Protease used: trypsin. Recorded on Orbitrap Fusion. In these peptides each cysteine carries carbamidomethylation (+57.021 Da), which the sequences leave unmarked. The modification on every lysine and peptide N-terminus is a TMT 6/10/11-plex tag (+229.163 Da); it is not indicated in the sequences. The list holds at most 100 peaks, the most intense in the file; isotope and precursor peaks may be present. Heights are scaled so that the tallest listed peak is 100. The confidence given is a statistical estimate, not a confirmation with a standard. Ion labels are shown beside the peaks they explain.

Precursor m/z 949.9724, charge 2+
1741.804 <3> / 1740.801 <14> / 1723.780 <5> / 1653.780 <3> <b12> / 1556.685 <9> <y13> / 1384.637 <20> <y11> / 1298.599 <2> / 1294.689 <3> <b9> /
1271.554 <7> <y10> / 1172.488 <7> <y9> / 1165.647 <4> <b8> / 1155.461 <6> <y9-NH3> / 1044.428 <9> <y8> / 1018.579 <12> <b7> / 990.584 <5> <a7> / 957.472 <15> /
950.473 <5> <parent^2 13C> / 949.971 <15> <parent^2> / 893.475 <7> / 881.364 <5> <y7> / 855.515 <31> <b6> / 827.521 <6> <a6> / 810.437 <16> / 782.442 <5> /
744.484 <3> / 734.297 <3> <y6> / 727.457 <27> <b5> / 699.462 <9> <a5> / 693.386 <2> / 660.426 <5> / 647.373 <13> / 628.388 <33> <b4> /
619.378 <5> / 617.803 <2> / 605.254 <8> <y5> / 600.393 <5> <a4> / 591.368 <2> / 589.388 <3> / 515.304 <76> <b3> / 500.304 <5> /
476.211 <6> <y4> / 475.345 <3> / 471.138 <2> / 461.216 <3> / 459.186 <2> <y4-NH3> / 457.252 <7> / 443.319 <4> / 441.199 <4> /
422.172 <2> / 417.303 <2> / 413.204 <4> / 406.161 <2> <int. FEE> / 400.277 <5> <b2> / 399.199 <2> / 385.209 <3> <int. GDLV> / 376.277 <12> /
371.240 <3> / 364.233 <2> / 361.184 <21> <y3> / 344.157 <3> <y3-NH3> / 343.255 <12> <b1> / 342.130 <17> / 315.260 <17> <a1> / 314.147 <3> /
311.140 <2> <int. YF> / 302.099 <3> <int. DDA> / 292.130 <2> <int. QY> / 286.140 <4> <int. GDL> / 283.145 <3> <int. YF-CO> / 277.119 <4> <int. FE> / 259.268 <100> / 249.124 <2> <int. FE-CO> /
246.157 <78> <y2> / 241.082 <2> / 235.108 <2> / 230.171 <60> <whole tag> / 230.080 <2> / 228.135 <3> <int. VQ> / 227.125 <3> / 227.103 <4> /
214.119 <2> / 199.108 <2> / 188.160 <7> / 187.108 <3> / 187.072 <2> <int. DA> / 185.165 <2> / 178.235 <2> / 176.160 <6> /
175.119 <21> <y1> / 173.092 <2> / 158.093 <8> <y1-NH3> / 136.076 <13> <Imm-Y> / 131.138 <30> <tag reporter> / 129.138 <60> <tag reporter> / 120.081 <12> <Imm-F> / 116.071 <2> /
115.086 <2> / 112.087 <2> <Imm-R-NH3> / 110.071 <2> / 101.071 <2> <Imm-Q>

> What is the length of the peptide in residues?
The peptide is 14 residues long.

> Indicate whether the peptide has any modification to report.
The answer is no.

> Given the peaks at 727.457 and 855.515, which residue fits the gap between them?
The spacing of 128.058 matches glutamine (Q), whose residue mass is 128.059.

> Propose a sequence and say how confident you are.
1. IGDLVQYFEEDDAR (99%)

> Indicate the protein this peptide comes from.
HTH-type transcriptional regulator MntR (mntR, P54512), residues 113 to 126.

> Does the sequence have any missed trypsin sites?
The peptide contains none.